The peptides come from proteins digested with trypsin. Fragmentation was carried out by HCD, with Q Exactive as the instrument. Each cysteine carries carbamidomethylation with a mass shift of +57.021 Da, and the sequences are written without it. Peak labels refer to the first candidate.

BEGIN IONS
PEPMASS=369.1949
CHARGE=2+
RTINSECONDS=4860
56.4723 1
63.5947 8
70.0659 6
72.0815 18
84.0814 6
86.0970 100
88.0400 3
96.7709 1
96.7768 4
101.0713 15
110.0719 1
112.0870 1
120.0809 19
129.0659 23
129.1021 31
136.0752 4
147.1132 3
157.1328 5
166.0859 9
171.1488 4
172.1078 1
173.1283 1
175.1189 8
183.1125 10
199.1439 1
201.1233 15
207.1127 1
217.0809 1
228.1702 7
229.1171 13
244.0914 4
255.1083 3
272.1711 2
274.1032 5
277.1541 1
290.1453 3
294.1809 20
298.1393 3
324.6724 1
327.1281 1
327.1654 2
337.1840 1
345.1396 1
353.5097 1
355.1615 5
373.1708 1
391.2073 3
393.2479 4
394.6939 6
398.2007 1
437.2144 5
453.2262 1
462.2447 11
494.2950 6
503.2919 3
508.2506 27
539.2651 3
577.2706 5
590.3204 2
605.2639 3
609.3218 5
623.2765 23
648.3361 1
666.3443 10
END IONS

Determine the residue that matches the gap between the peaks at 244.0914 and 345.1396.
A gap of 101.0482 fits threonine (T), residue mass 101.0477.

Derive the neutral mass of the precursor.
Taking the proton mass 1.00728 off the m/z and then multiplying by 2 gives 736.375 Da.

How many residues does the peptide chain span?
Number of residues: 7.

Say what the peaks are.
166.09 is y1+ +F | 294.18 is y2+ +K | 393.25 is y3+ +V | 494.30 is y4+ +T | 609.32 is y5+ +D | 666.34 is y6+ +G | 129.07 is b2+ +AG | 244.09 is b3+ +D | 345.14 is b4+ +T | 277.15 is y2-NH3+ | 648.34 is y6-H2O+ | 324.67 is y6-H2O++ | 327.13 is b4-H2O+ | 101.07 is a2+ | 274.10 is GDT internal | 373.17 is GDTV internal | 72.08 is imm. V | 84.08 is imm. K-NH3 | 88.04 is imm. D | 120.08 is imm. F

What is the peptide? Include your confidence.
  AGDTVKF: 0.99